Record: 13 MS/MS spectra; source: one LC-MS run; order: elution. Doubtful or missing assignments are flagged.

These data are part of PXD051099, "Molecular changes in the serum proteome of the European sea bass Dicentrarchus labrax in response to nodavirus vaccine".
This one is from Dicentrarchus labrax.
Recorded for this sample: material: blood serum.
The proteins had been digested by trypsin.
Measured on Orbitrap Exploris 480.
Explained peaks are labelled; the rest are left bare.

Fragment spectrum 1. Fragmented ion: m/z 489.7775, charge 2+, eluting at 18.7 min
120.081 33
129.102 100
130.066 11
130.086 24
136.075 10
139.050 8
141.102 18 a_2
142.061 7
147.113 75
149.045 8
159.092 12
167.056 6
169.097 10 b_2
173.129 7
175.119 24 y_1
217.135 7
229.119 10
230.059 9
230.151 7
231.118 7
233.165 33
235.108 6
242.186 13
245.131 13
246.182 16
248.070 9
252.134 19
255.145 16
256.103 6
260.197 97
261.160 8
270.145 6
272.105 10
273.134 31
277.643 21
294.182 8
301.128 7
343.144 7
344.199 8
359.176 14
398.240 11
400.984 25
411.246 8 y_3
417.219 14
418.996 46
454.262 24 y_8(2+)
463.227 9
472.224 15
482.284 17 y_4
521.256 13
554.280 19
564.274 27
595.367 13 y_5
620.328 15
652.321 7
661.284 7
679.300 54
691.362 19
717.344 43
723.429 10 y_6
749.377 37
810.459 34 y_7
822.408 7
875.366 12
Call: APSQLAHVR (good)
Modifications: none
Chemical formula: C42H71N15O12
Precursor mass error: -0.2 ppm
Share of listed intensity explained: 13%
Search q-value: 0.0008
Residues whose order the peaks leave open: H7-V8

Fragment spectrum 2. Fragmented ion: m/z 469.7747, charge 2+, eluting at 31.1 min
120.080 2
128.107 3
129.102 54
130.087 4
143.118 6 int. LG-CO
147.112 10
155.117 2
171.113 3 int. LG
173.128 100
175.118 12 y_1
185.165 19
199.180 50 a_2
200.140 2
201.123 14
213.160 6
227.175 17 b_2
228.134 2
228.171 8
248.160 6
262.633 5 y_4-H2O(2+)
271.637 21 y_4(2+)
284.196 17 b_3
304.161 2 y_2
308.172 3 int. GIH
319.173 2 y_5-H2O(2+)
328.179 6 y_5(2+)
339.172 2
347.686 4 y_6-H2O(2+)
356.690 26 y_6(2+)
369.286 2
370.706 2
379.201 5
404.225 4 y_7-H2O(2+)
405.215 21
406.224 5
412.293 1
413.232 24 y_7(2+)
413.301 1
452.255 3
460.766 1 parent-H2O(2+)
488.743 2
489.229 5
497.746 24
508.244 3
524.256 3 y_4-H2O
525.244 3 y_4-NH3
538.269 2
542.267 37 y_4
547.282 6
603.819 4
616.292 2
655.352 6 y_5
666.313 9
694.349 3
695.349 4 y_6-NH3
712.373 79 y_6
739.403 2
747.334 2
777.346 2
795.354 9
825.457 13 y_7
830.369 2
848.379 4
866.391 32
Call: LLGIHTER (firm)
Modifications: none
Chemical formula: C41H71N13O12
Precursor mass error: +0.4 ppm
Share of listed intensity explained: 47%
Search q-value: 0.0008
Residues whose order the peaks leave open: H5-T6

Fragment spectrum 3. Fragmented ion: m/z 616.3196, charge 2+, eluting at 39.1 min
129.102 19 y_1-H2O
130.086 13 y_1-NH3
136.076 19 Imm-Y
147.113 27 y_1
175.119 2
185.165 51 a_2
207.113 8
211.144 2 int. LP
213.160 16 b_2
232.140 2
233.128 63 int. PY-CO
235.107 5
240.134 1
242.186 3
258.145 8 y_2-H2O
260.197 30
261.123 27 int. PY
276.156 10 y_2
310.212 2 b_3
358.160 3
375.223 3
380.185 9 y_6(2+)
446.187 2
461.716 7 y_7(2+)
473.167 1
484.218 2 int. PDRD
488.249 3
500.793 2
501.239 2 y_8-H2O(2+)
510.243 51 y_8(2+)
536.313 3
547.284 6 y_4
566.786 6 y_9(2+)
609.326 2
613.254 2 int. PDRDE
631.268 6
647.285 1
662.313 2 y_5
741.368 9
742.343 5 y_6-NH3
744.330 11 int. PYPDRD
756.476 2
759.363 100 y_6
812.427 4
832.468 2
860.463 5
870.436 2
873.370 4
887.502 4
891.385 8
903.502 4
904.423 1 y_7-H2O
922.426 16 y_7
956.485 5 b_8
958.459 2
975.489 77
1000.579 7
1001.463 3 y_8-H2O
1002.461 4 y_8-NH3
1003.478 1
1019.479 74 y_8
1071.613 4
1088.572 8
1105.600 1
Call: VLPYPDRDEK (firm)
Modifications: none
Chemical formula: C55H86N14O18
Precursor mass error: +0.2 ppm
Share of listed intensity explained: 72%
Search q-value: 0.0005
Residues whose order the peaks leave open: R7-D8

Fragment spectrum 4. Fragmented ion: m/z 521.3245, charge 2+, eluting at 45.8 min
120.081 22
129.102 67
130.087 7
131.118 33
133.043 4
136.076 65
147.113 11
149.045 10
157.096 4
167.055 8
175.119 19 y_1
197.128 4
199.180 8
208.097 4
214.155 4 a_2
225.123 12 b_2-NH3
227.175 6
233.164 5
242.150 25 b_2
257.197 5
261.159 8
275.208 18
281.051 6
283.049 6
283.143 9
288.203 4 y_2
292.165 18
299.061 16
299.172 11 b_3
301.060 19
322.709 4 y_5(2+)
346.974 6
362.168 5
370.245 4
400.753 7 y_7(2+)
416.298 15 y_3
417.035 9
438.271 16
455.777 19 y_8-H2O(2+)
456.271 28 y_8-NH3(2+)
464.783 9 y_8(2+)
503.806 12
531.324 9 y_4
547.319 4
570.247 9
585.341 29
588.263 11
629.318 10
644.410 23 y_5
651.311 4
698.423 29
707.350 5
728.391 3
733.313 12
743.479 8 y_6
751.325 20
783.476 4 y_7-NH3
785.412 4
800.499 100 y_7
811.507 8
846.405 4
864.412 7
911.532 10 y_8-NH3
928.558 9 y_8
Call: LQGVLDKIR (firm)
Modifications: none
Chemical formula: C46H84N14O13
Precursor mass error: +0.2 ppm
Share of listed intensity explained: 36%
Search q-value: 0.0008
Residues whose order the peaks leave open: none

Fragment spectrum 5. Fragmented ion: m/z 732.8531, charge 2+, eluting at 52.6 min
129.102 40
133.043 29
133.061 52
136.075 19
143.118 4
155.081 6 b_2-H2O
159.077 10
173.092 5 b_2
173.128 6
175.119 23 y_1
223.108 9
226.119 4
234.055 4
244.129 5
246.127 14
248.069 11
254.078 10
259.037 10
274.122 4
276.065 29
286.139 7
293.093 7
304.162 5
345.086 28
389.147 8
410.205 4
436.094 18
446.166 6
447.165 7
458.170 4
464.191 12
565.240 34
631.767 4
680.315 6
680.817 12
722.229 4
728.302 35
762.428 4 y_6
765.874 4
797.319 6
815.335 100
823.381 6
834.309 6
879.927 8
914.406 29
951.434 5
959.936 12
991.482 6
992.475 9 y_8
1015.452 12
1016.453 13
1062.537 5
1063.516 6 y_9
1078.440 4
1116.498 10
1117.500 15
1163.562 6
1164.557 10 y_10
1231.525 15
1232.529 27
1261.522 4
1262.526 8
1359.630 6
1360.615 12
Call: ATQTADDTLQ[+0.9840]MIR (fair)

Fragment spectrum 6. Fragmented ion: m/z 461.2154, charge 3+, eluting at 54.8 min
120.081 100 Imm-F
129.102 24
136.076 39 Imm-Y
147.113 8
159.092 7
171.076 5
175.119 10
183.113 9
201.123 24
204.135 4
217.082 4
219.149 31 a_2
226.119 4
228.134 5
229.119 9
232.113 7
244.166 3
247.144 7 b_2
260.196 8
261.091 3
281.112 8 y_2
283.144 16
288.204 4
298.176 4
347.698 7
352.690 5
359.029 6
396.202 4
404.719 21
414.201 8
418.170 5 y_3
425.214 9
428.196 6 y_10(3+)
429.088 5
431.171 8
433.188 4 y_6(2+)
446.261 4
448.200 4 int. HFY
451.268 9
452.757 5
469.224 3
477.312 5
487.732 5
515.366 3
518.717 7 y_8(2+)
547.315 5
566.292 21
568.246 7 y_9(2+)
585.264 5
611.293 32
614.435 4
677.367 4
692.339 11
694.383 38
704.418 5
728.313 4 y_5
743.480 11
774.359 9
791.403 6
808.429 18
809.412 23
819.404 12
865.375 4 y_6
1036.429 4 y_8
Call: VFVGNHFYHFD (fair)

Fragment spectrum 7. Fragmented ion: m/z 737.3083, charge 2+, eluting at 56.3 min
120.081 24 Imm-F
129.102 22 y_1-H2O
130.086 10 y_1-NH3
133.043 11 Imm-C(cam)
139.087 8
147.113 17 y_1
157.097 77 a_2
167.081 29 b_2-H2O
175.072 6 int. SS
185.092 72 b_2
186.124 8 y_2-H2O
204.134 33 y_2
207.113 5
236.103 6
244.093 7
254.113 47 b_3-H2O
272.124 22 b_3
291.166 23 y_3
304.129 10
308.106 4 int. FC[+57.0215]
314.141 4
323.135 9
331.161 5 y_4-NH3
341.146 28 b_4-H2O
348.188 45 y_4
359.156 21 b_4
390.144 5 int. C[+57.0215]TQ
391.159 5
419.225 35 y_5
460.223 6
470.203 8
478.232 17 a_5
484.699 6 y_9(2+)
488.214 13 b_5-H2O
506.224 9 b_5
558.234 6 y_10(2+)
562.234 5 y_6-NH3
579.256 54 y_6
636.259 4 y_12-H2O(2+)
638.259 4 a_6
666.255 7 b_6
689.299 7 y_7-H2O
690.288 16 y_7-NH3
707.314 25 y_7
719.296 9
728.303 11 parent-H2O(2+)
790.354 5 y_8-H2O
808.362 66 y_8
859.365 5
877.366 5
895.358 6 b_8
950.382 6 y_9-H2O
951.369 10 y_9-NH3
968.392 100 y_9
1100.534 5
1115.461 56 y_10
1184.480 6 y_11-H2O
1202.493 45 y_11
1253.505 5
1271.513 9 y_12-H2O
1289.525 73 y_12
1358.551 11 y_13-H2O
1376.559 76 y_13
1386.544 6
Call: PSSSFC[+57.0215]TQC[+57.0215]AGSGK (firm)
Modifications: carbamidomethylation on C6 and carbamidomethylation on C9
Chemical formula: C58H92N18O23S2
Precursor mass error: -0.2 ppm
Share of listed intensity explained: 92%
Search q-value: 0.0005
Residues whose order the peaks leave open: none

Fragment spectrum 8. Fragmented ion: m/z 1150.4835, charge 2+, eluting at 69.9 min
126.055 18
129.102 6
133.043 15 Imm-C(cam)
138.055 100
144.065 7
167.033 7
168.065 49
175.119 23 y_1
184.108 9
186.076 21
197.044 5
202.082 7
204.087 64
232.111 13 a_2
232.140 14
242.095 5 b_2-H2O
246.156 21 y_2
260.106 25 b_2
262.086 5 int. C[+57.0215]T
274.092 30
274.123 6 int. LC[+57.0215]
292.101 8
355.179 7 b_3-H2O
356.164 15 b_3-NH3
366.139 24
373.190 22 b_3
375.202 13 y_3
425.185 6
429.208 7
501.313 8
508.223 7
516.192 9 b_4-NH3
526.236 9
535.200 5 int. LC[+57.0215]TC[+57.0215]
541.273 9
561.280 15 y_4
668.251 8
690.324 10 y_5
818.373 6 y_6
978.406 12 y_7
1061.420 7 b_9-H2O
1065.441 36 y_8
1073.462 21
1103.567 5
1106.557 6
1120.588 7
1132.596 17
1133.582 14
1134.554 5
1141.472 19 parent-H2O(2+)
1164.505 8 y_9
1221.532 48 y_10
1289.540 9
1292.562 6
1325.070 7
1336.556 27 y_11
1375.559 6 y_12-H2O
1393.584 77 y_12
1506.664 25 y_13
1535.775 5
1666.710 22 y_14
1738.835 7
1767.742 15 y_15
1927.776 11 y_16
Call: QMLC[+57.0215]TC[+57.0215]LGN[+0.9840]GVSC[+57.0215]QEWEAR (firm)
Modifications: carbamidomethylation on C4, carbamidomethylation on C6, deamidation on N9 and carbamidomethylation on C13
Chemical formula: C92H146N28O33S4
Precursor mass error: +1.5 ppm
Share of listed intensity explained: 50%
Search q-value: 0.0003
Residues whose order the peaks leave open: Q1-M2

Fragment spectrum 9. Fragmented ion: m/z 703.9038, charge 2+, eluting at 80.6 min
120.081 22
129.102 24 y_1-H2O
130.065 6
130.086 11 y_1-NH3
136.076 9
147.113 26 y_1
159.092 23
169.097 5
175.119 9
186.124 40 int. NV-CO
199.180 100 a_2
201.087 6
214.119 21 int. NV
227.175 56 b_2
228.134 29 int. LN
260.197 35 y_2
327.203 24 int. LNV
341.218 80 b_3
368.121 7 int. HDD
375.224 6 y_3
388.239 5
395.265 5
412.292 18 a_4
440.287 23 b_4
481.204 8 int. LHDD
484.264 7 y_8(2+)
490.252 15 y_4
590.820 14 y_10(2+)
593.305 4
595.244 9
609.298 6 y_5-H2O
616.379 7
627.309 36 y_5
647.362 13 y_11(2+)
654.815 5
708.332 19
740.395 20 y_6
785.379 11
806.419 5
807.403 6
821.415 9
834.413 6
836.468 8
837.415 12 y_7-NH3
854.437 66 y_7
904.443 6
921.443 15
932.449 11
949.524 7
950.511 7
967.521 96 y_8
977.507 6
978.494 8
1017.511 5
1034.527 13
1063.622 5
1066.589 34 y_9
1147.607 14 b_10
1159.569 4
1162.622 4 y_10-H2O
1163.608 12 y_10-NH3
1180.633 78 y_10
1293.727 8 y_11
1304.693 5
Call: ILNVINLHDDLK (firm)
Modifications: none
Chemical formula: C63H107N17O19
Precursor mass error: +0.1 ppm
Share of listed intensity explained: 78%
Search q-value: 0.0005
Residues whose order the peaks leave open: none

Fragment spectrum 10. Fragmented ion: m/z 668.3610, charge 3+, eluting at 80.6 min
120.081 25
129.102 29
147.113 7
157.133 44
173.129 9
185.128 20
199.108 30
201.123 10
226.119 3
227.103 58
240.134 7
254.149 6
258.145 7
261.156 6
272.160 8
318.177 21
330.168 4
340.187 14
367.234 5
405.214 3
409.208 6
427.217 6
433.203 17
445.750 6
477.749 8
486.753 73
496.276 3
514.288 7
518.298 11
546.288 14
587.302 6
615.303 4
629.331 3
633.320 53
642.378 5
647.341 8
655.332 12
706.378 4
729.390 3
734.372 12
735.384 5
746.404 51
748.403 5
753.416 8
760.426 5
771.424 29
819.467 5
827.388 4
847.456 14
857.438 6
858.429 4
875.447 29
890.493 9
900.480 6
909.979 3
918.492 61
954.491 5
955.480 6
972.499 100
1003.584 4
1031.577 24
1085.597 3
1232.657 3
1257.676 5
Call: unknown

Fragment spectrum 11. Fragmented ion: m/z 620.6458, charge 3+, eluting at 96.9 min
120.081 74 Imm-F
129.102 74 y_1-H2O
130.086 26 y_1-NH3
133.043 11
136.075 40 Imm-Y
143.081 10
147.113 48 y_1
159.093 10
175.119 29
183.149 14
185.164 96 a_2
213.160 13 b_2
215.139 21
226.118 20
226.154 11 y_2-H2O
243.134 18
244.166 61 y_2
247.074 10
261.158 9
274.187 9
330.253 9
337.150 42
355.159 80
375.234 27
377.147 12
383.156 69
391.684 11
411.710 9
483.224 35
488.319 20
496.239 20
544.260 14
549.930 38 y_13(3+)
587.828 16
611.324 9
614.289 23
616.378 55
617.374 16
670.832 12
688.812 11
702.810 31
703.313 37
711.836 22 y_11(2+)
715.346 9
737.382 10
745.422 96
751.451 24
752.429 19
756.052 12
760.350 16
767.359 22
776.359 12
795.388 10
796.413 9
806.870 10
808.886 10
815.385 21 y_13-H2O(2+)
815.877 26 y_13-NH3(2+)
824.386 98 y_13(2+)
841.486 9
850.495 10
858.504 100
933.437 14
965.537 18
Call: LVPQFQVDVYIFEPK and a calcium ion in place of two protons (+37.947 Da), position not fixed by the fragments (tentative)

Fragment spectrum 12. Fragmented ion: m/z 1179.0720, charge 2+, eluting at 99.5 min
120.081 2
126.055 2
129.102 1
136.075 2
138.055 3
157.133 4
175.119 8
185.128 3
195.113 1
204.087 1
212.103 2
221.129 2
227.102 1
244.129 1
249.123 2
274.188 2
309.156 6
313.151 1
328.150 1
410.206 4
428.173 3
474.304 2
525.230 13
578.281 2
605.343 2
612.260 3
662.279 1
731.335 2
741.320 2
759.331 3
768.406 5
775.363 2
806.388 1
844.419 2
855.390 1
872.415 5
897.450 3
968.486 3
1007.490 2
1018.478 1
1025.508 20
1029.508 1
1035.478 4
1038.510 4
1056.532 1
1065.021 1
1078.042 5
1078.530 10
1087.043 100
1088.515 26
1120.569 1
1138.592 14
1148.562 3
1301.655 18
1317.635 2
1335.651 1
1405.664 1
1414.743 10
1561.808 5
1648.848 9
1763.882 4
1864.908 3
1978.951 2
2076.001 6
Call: no peptide assigned

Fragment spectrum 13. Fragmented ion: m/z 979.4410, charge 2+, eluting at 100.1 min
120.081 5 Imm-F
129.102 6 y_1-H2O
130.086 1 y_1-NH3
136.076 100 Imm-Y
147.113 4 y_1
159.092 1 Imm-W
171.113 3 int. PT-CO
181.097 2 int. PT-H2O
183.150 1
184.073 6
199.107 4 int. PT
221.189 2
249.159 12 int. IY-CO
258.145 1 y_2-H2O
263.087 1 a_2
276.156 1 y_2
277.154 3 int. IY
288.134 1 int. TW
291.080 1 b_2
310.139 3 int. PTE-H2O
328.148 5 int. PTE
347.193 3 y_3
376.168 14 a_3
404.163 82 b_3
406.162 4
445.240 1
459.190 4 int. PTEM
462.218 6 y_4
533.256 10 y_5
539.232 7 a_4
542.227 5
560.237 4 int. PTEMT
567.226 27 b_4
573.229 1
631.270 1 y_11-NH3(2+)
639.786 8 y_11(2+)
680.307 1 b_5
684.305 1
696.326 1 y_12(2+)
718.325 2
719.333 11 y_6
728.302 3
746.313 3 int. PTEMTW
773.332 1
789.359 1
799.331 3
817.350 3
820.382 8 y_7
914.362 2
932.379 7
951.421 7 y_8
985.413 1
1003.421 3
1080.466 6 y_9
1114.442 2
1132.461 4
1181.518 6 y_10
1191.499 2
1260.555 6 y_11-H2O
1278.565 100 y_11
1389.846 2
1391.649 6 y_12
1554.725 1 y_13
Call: C[+39.9949]FIYIPTEMTWADAEK (fair)